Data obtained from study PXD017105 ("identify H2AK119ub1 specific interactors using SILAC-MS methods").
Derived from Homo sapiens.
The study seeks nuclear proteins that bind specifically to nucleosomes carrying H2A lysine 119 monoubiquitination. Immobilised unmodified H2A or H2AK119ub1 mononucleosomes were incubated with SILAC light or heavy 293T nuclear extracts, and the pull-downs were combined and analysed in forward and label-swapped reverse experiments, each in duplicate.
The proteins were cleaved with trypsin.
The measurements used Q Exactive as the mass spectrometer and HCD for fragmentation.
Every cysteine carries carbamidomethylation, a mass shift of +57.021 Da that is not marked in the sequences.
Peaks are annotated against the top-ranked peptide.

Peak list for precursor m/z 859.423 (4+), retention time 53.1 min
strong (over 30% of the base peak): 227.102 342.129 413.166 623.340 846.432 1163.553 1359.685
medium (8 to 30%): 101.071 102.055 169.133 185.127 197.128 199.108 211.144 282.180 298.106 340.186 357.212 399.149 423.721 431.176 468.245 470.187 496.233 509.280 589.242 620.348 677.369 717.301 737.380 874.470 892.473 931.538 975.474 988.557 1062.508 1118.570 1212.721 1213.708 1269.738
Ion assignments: imm(Q) at 101.071 | imm(E) at 102.055 | internal PV-CO at 169.133 | y1 at 185.127 | internal PV at 197.128 | b2 at 199.108 | internal PE at 227.102 | y3-NH3 at 340.186 | y3 at 357.212 | y7++ at 423.721 | y4-NH3 at 468.245 | internal PSTSTD at 589.242 | b6 at 623.340 | y7 at 846.432 | b9-H2O at 874.470 | b9 at 892.473 | y8 at 975.474 | y9 at 1062.508 | b11 at 1118.570 | y10 at 1163.553 | y12 at 1359.685
Match: TPEPVVPTAPELQPSTSTDQPVTSEPTYQATR[Label:13C(6)15N(4)]
ID confidence: 0.90
Other candidates: none
Theoretical neutral mass: 3433.6764 Da
Backbone bonds with an ion: 11 of 31
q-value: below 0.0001
Source protein: Mediator of DNA damage checkpoint protein 1 (MDC1, Q14676)
Protein's organism: Homo sapiens